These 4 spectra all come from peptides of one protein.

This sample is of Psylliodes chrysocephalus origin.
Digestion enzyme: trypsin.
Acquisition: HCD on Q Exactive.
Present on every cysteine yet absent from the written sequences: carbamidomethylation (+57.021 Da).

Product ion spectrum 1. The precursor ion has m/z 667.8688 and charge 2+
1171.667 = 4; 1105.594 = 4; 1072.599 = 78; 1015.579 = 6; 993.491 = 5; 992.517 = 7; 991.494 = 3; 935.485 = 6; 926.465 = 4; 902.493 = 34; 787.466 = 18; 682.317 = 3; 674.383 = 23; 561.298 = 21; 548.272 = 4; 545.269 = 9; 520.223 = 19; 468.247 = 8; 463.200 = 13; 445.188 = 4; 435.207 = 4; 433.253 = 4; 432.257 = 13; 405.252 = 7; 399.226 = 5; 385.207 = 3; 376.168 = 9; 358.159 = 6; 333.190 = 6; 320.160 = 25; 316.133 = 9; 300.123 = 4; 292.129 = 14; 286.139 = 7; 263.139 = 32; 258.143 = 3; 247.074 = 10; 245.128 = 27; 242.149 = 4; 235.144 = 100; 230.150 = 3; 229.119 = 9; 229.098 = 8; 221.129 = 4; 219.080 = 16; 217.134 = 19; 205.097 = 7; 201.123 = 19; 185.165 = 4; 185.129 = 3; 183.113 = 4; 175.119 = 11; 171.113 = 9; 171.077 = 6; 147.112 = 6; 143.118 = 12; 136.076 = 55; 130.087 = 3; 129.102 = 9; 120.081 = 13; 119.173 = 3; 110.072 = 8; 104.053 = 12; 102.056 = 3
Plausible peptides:
1) YVGLDLIEGTVR: 99%
Fragment ions: 102.056: imm E, 136.076: imm Y, 143.118: internal GL-CO, 171.113: internal GL, 175.119: y1+, 183.113: internal TV-H2O, 201.123: internal TV, 229.119: internal LD, 235.144: a2+, 245.128: b2-H2O+, 258.143: internal GTV, 263.139: b2+, 286.139: internal GLD, 320.160: b3+, 385.207: internal VGLD, 399.226: internal GLDL, 432.257: y4+, 548.272: b5+, 561.298: y5+, 674.383: y6+, 787.466: y7+, 902.493: y8+, 1015.579: y9+, 1072.599: y10+, 1171.667: y11+

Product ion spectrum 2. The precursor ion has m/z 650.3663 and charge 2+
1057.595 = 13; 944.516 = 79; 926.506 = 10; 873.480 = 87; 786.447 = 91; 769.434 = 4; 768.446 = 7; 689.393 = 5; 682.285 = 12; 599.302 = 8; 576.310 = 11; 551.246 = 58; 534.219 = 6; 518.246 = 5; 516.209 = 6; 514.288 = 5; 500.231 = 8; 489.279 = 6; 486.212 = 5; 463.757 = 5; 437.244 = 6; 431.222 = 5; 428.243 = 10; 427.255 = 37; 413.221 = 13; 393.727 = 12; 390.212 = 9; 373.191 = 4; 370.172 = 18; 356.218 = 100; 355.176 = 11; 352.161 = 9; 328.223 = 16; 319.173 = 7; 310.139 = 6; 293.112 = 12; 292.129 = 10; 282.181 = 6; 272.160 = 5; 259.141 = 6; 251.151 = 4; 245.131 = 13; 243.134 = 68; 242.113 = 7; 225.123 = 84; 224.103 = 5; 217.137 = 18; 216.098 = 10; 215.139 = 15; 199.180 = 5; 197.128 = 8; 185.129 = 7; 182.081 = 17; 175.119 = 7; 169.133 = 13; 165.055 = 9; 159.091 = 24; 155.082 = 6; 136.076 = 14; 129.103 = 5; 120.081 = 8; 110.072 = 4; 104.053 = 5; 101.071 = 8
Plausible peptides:
1) [+42.0106]-SILASPLSVAGSR: 99%
Fragment ions: 175.119: y1+, 185.129: internal LA, 215.139: a2+, 216.098: internal AGS, 225.123: b2-H2O+, 243.134: b2+, 272.160: internal LAS, 319.173: y3+, 328.223: a3+, 356.218: b3+, 390.212: y4+, 393.727: y8++, 427.255: b4+, 437.244: y9++, 463.757: y10-H2O++, 489.279: y5+, 514.288: b5+, 576.310: y6+, 689.393: y7+, 786.447: y8+, 873.480: y9+, 926.506: y10-H2O+, 944.516: y10+, 1057.595: y11+

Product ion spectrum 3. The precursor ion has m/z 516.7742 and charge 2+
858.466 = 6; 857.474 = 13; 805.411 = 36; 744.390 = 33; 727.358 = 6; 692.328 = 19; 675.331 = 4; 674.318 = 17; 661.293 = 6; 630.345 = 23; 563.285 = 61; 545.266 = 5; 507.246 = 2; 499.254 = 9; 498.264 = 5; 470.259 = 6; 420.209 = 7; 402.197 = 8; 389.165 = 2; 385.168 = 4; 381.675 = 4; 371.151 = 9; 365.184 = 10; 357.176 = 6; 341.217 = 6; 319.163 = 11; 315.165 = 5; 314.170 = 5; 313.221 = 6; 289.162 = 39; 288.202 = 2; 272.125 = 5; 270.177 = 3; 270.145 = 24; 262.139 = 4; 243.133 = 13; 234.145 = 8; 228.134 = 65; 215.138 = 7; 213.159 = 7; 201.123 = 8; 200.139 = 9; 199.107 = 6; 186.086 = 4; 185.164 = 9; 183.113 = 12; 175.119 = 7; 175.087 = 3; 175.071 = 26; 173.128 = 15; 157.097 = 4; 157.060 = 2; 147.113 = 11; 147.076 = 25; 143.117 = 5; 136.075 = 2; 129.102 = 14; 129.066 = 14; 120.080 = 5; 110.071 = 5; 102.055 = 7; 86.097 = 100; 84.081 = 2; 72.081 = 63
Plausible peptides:
1) AGVLEPTMSK: 99%
Fragment ions: 72.081: imm V, 84.081: imm K-NH3, 86.097: imm L/I, 102.055: imm E, 129.066: b2+, 129.102: y1-H2O+, 147.113: y1+, 157.097: internal GV, 185.164: internal VL-CO, 199.107: internal PT, 200.139: a3+, 213.159: internal VL, 215.138: internal LE-CO, 228.134: b3+, 234.145: y2+, 243.133: internal LE, 313.221: a4+, 341.217: b4+, 365.184: y3+, 470.259: b5+, 563.285: y5+, 674.318: y6-H2O+, 692.328: y6+, 805.411: y7+

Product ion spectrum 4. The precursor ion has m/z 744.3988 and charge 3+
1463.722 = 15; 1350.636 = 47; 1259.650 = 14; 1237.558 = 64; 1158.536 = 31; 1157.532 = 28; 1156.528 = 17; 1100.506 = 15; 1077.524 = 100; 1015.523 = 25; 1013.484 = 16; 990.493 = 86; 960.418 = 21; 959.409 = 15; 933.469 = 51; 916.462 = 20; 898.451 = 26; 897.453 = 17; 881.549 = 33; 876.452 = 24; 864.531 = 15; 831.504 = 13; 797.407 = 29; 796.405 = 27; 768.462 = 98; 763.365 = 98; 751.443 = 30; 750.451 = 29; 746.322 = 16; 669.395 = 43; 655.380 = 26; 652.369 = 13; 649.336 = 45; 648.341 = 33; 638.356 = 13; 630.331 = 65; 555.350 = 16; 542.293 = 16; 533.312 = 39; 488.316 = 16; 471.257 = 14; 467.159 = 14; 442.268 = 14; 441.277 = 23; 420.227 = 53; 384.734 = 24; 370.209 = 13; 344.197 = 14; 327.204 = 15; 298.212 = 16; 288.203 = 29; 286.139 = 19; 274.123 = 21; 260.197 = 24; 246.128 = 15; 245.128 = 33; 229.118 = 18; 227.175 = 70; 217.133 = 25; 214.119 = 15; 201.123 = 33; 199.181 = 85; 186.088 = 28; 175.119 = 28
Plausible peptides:
1) ILATGVNVILCSGGIDDLCLK: 99%
Fragment ions: 199.181: a2+, 201.123: internal ID-CO, 214.119: internal VN, 227.175: b2+, 229.118: internal ID, 246.128: internal LC-CO, 260.197: y2+, 274.123: internal LC, 286.139: internal GID, 298.212: b3+, 327.204: internal NVI, 370.209: internal GVNV, 420.227: y3+, 533.312: y4+, 555.350: b6+, 630.331: y5-H2O+, 648.341: y5+, 652.369: b7-NH3+, 669.395: b7+, 750.451: b8-H2O+, 763.365: y6+, 768.462: b8+, 876.452: y7+, 881.549: b9+, 933.469: y8+, 990.493: y9+, 1077.524: y10+, 1237.558: y11+, 1350.636: y12+, 1463.722: y13+

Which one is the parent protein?
T-complex protein 1 subunit alpha (PSYICH_LOCUS13950, A0A9P0D6S4).

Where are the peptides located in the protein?
SILASPLSVAGSR (2-14), ILATGVNVILCSGGIDDLCLK (281-301), YVGLDLIEGTVR (488-499), AGVLEPTMSK (504-513).

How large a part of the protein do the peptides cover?
Of the 558 residues in the protein, the peptides cover 56, or 10%.